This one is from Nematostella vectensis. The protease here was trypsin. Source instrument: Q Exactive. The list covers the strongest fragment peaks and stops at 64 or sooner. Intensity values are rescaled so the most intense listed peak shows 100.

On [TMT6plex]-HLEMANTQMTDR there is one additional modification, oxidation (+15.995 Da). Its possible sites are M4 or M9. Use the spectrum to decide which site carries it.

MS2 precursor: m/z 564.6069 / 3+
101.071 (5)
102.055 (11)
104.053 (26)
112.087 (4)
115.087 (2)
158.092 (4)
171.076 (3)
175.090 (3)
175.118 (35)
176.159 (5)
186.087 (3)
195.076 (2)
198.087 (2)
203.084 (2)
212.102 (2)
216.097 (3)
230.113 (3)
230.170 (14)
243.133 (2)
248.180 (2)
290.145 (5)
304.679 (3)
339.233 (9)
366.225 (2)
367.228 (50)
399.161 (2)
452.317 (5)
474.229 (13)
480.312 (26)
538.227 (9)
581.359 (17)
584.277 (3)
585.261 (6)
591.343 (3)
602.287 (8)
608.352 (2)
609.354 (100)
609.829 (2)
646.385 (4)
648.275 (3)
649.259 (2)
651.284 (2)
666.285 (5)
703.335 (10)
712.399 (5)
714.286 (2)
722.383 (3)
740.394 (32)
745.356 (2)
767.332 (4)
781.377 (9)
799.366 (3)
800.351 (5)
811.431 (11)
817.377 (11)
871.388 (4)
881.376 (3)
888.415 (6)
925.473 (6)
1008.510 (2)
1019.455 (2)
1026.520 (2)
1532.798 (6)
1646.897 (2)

The modification lies on M9, hence [TMT6plex]-HLEMANTQM[Oxidation]TDR. Take y4 at 538.227, b4 at 740.394 and b5 at 811.431: this evidence fits M9 and not M4.

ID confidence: confident, 99%
Fragment assignments: 101.071 is immonium Q, 102.055 is immonium E, 104.053 is immonium M, 112.087 is immonium R-17, 158.092 is y1-17, 175.090 is internal MA-28, 175.118 is y1, 186.087 is internal AN, 198.087 is internal NT-18, 203.084 is internal MA, 212.102 is internal TQ-18, 216.097 is internal NT, 230.113 is internal TQ, 230.170 is whole tag, 243.133 is internal LE, 290.145 is y2, 339.233 is a1, 367.228 is b1, 452.317 is a2, 474.229 is y4-64, 480.312 is b2, 538.227 is y4, 581.359 is a3, 591.343 is b3-18, 602.287 is y5-64, 609.354 is b3, 648.275 is y5-18, 649.259 is y5-17, 666.285 is y5, 703.335 is y6-64, 712.399 is a4, 722.383 is b4-18, 740.394 is b4, 767.332 is y6, 811.431 is b5, 817.377 is y7-64, 881.376 is y7, 888.415 is y8-64, 925.473 is b6, 1008.510 is b7-18, 1019.455 is y9-64, 1026.520 is b7